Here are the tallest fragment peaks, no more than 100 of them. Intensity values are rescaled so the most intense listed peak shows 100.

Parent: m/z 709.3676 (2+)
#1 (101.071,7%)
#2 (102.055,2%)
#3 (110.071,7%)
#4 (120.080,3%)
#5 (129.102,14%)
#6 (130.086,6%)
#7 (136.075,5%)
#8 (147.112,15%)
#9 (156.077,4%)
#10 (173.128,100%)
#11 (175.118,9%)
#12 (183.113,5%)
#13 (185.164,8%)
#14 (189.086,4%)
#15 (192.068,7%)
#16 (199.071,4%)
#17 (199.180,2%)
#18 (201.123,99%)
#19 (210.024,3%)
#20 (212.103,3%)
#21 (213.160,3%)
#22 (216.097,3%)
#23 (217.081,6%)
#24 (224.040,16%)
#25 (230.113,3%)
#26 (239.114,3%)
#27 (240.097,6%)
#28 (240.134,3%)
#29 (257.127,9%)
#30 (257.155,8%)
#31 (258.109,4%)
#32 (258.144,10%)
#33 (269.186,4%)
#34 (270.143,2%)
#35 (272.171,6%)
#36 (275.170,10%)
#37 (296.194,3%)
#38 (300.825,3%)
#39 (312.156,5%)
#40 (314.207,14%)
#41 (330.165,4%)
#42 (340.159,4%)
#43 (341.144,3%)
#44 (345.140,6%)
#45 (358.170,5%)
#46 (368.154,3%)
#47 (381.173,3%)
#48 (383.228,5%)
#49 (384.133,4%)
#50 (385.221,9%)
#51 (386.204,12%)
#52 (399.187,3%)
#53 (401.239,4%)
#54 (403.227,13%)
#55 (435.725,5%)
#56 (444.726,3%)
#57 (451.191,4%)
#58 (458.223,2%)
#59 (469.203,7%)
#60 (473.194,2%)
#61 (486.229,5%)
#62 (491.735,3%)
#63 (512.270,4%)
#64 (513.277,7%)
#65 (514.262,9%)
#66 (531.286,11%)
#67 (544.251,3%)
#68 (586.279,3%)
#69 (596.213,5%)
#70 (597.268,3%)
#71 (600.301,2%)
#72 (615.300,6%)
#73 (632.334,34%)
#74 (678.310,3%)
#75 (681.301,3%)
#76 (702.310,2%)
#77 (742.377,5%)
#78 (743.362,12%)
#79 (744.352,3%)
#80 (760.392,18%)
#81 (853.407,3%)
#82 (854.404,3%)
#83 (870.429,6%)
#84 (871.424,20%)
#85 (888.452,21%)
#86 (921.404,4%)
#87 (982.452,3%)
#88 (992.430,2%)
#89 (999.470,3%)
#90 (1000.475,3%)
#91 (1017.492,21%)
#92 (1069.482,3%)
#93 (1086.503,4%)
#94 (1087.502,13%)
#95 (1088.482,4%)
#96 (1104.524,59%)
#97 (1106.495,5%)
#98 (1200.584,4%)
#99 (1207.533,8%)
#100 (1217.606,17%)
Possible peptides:
  SLLSEQQTQQQK [99%]
Modified residues: none; Elemental formula: C58H100N18O23; Calculated monoisotopic mass: 1416.7209 Da; Mass error: -0.2 ppm; Share of listed intensity explained: 75%; Order not fixed by the main ion series: S1-L2
Marked peaks:
101.071 immonium Q
102.055 immonium E
129.102 y1-H2O+
130.086 y1-NH3+
147.112 y1+
173.128 a2+
183.113 b2-H2O+
189.086 int. SE-CO
199.071 int. SE-H2O
201.123 b2+
212.103 int. QT-H2O
217.081 int. SE
230.113 int. QT
240.097 int. EQ-H2O
258.109 int. EQ
258.144 y2-NH3+
275.170 y2+
296.194 b3-H2O+
312.156 int. LSE-H2O
314.207 b3+
330.165 int. LSE
340.159 int. QQT-H2O
345.140 int. SEQ
358.170 int. QQT
383.228 b4-H2O+
385.221 y3-H2O+
386.204 y3-NH3+
401.239 b4+
403.227 y3+
435.725 y7-H2O++
444.726 y7++
458.223 int. LSEQ
473.194 int. SEQQ
486.229 int. QQTQ
512.270 b5-H2O+
513.277 y4-H2O+
514.262 y4-NH3+
531.286 y4+
544.251 y9-NH3++
600.301 y10-H2O++
632.334 y5+
742.377 y6-H2O+
743.362 y6-NH3+
760.392 y6+
871.424 y7-NH3+
888.452 y7+
1017.492 y8+
1087.502 y9-NH3+
1104.524 y9+
1200.584 y10-NH3+
1217.606 y10+

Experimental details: The sample was digested using trypsin. The instrument used was Q Exactive HF.